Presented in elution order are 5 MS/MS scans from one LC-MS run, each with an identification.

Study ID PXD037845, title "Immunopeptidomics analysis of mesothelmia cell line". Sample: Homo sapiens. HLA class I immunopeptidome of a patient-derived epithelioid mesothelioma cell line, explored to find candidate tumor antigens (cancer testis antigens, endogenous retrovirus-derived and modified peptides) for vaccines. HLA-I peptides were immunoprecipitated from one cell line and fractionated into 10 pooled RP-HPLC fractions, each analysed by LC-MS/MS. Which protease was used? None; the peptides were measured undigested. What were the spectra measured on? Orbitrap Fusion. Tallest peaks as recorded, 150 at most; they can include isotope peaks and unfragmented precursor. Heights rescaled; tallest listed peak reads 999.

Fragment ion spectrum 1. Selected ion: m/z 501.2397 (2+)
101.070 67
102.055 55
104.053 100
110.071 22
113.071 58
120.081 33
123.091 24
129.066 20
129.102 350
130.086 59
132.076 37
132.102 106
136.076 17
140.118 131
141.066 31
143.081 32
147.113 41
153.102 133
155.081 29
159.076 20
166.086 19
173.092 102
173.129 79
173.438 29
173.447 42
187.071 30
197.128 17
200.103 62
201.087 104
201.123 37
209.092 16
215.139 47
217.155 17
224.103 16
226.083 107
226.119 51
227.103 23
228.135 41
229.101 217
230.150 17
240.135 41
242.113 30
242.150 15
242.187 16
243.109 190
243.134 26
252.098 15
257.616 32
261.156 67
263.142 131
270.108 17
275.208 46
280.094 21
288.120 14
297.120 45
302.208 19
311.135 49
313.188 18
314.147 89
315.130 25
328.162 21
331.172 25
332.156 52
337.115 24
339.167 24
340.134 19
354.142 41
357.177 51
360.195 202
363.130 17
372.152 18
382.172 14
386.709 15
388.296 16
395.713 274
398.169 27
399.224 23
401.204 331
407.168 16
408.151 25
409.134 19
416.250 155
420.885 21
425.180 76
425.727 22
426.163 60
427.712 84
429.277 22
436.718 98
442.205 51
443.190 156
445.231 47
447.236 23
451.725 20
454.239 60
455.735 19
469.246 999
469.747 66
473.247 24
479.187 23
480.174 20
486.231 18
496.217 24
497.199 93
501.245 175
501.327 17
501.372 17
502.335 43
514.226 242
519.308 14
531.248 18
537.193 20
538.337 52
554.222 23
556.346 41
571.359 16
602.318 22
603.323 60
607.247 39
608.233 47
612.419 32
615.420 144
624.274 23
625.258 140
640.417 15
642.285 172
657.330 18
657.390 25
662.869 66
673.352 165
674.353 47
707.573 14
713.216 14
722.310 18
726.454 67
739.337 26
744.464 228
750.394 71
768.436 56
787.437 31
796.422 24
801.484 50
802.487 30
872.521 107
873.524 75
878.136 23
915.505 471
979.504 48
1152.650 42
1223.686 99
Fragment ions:
- 101.070: Q immonium
- 102.055: E immonium
- 104.053: M immonium
- 132.102: y1
- 173.092: a2
- 201.087: b2
- 263.142: y2
- 297.120: b3-H2O
- 314.147: int. NQA
- 315.130: b3
- 328.162: int. QAQ
- 354.142: int. ENQ-H2O
- 360.195: y3
- 372.152: int. ENQ
- 425.180: b4-H2O
- 426.163: b4-NH3
- 442.205: int. NQAQ
- 443.190: b4
- 486.231: a5
- 496.217: b5-H2O
- 497.199: b5-NH3
- 514.226: b5
- 624.274: b6-H2O
- 625.258: b6-NH3
- 642.285: b6
- 722.310: b7-NH3
- 739.337: b7
Proposed sequence: AENQAQPML [99%]

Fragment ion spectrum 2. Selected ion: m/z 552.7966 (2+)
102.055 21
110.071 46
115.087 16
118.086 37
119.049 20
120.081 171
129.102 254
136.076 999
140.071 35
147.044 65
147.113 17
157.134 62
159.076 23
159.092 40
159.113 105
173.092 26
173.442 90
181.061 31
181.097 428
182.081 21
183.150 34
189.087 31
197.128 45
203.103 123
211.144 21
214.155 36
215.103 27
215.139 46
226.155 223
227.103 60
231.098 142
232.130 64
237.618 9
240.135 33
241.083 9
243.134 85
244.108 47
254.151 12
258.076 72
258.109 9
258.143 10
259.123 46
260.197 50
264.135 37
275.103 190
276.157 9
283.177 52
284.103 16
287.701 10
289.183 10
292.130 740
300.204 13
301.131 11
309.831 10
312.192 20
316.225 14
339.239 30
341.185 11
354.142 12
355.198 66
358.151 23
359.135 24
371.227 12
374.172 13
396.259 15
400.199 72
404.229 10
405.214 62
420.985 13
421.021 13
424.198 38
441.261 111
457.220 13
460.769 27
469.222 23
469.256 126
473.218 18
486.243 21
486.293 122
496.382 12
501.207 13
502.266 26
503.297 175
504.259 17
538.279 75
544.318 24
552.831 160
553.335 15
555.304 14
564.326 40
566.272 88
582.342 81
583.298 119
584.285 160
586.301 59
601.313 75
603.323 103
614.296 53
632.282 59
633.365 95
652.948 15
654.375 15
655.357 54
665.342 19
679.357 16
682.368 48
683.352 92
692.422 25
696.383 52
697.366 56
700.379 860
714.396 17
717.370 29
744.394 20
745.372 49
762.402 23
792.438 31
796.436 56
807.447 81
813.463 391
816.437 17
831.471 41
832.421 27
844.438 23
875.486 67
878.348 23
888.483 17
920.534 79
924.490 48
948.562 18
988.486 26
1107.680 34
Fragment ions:
- 118.086: y1
- 136.076: Y immonium
- 159.092: W immonium
- 183.150: int. IP-CO
- 211.144: int. IP
- 215.103: y2-NH3
- 226.155: int. PK
- 232.130: y2
- 244.108: int. GW
- 264.135: a2
- 275.103: b2-NH3
- 283.177: int. PKG
- 292.130: b2
- 301.131: int. WN
- 339.239: int. IPK
- 358.151: int. GWN
- 396.259: int. IPKG
- 400.199: y3-H2O
- 405.214: b3
- 457.220: y4-H2O
- 469.256: int. PKGW
- 486.243: int. KGWN
- 502.266: b4
- 583.298: int. PKGWN
- 586.301: y5-NH3
- 603.323: y5
- 683.352: y6-NH3
- 700.379: y6
- 796.436: y7-NH3
- 813.463: y7
- 924.490: y8-NH3
Proposed sequence: YQIPKGWNV [98%]
Probably co-isolated: TEIEFPEKL [z=2] - b2 231.098, y2 260.197, y4 486.293, y5 633.365, y6 762.402, y7 875.486

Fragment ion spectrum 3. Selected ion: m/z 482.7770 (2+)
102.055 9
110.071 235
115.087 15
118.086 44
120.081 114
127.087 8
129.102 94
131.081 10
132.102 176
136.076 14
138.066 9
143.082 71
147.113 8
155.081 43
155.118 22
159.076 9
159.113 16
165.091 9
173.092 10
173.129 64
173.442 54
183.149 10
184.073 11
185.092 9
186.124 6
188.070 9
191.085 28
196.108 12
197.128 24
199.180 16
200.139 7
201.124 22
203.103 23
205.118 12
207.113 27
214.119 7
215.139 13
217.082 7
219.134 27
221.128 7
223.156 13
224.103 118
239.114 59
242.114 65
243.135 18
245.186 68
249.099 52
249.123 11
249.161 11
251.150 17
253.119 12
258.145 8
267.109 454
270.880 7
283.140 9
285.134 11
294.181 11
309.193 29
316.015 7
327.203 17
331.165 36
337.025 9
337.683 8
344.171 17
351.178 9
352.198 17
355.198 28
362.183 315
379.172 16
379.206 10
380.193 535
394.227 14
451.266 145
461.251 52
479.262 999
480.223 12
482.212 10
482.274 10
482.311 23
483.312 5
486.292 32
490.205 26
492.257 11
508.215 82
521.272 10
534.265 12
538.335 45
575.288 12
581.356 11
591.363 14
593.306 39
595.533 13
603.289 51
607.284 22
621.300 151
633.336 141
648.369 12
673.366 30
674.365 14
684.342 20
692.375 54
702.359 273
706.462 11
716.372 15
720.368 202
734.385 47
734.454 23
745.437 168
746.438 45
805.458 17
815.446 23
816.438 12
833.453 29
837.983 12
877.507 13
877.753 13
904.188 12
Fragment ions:
- 102.055: E immonium
- 110.071: H immonium
- 127.087: int. PG-CO
- 132.102: y1
- 155.081: int. PG
- 173.129: int. SL-CO
- 197.128: int. VP
- 201.124: int. SL
- 215.139: int. EI-CO
- 224.103: int. PGS-H2O
- 239.114: a2
- 242.114: int. PGS
- 243.135: int. EI
- 245.186: y2
- 249.099: b2-H2O
- 258.145: int. GSL
- 267.109: b2
- 352.198: a3
- 355.198: int. PGSL
- 362.183: b3-H2O
- 380.193: b3
- 451.266: a4
- 461.251: b4-H2O
- 479.262: b4
- 486.292: y5
- 633.336: b6
- 692.375: a7
- 702.359: b7-H2O
- 720.368: b7
- 805.458: a8
- 815.446: b8-H2O
- 833.453: b8
Proposed sequence: HEIVPGSLI [99%]

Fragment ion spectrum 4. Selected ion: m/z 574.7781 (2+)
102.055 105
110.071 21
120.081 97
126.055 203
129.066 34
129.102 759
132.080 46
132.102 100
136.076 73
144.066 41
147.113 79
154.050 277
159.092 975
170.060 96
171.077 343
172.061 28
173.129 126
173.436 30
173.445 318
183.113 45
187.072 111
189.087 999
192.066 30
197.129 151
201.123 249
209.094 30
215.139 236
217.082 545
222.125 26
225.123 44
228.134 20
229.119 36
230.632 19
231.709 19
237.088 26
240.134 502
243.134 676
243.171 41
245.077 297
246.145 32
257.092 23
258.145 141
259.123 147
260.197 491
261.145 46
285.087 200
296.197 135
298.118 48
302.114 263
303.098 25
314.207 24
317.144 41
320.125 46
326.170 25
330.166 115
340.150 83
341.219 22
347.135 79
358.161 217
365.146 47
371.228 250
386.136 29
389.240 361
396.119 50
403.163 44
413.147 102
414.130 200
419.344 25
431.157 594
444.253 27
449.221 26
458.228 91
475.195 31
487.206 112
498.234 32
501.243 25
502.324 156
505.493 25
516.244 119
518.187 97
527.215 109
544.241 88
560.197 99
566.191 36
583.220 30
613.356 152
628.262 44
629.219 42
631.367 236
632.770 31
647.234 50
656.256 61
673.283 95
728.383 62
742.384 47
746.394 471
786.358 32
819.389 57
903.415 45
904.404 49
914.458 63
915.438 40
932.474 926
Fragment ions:
- 102.055: E immonium
- 132.102: y1
- 159.092: W immonium
- 189.087: a2
- 215.139: int. EI-CO
- 217.082: b2
- 225.123: int. EI-H2O
- 240.134: int. EK-H2O
- 243.134: int. EI
- 243.171: y2-NH3
- 245.077: int. DE
- 258.145: int. EK
- 260.197: y2
- 302.114: int. WD
- 340.150: int. DEI-H2O
- 358.161: int. DEI
- 371.228: y3-H2O
- 389.240: y3
- 403.163: b3
- 413.147: int. EWD-H2O
- 431.157: int. EWD
- 458.228: y7-NH3^2
- 487.206: int. DEIE
- 502.324: y4
- 518.187: b4
- 544.241: int. WDEI
- 560.197: int. EWDE
- 613.356: y5-H2O
- 629.219: b5-H2O
- 631.367: y5
- 647.234: b5
- 728.383: y6-H2O
- 746.394: y6
- 914.458: y7-H2O
- 915.438: y7-NH3
- 932.474: y7
Proposed sequence: SEWDEIEKI [99%]

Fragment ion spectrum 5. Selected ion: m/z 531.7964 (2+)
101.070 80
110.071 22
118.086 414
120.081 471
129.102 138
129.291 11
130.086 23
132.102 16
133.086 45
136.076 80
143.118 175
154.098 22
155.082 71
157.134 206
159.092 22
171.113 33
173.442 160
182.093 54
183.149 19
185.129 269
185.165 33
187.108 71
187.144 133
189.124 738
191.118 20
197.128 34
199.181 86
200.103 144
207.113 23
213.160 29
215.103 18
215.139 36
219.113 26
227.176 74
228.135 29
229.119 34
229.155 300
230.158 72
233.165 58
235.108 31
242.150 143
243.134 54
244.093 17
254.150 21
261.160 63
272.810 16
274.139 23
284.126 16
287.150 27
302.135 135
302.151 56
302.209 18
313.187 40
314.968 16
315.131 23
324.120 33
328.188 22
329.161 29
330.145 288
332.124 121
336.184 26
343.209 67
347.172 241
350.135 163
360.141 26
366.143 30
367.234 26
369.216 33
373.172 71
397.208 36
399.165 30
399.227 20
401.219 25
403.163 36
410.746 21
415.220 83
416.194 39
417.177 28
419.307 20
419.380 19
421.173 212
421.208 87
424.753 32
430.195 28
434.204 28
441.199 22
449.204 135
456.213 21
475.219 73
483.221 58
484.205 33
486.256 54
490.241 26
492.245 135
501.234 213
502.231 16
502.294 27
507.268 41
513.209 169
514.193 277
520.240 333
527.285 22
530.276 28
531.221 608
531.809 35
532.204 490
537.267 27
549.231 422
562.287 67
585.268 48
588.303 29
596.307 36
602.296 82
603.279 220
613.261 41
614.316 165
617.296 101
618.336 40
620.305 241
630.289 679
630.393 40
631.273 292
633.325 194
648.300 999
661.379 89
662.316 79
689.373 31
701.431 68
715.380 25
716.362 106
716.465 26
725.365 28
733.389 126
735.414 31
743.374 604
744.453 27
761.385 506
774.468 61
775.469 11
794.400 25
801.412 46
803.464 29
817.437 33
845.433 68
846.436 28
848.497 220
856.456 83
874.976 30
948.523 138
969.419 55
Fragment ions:
- 101.070: a1
- 118.086: y1
- 120.081: F immonium
- 157.134: int. LA-CO
- 171.113: y2-H2O
- 182.093: b2-H2O
- 185.129: int. LA
- 185.165: int. VI-CO
- 187.108: int. DV-CO
- 189.124: y2
- 191.118: int. AF-CO
- 199.181: int. IL-CO
- 200.103: b2
- 207.113: int. FS-CO
- 213.160: int. VI
- 215.103: int. DV
- 219.113: int. AF
- 227.176: int. IL
- 235.108: int. FS
- 284.126: int. SDV-H2O
- 302.135: int. SDV
- 302.209: y3
- 328.188: int. DVI
- 329.161: b3-H2O
- 330.145: b3-NH3
- 332.124: int. FSD-H2O
- 347.172: b3
- 350.135: int. FSD
- 415.220: int. SDVI
- 416.194: b4-H2O
- 417.177: b4-NH3
- 421.173: int. AFSD
- 434.204: b4
- 449.204: int. FSDV
- 549.231: b5
- 620.305: a6
- 630.289: b6-H2O
- 631.273: b6-NH3
- 648.300: b6
- 733.389: a7
- 743.374: b7-H2O
- 761.385: b7
- 856.456: b8-H2O
Proposed sequence: QAFSDVILAV [99%]